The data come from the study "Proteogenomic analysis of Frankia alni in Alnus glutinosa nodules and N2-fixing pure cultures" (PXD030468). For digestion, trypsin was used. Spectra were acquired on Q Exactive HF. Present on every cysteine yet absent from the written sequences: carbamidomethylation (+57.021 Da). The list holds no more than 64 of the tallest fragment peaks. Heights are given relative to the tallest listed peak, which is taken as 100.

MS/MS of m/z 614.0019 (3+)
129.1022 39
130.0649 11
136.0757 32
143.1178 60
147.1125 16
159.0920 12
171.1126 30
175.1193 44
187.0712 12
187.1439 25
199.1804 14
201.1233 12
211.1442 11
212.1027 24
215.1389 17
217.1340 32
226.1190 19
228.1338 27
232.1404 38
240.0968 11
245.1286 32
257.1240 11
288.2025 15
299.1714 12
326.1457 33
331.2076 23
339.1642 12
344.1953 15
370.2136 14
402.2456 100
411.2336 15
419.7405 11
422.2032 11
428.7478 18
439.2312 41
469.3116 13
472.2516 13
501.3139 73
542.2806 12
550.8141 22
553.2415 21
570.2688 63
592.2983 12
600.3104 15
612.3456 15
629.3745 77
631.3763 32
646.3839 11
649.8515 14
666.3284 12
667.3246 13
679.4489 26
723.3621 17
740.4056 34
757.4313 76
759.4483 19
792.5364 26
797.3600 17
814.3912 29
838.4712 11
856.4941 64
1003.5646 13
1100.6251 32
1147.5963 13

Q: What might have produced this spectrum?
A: GIPNNLMPFVQQVAVGR
P(correct): 99%
Close rivals: none

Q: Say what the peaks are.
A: 402.2456 [y4], 629.3745 [y6], 757.4313 [y7], 501.3139 [y5], 856.4941 [y8], 570.2688 [internal PNNLM], 143.1178 [a2], 175.1193 [y1], 439.2312 [internal IPNN], 232.1404 [y2], 740.4056 [y7-17], 326.1457 [internal PNN], 217.1340 [internal PF-28], 245.1286 [internal PF], 1100.6251 [y10], 171.1126 [b2], 228.1338 [internal NL], 212.1027 [internal PN], 331.2076 [y3], 550.8141 [y10^2], 428.7478 [y8^2], 723.3621 [b7-17], 344.1953 [internal PFV], 600.3104 [internal PFVQQ], 612.3456 [y6-17], 1003.5646 [y9], 667.3246 [internal PNNLMP], 472.2516 [internal PFVQ], 592.2983 [b6-17], 299.1714 [internal QVA], 211.1442 [internal IP], 257.1240 [internal QQ]

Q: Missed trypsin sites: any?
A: Zero.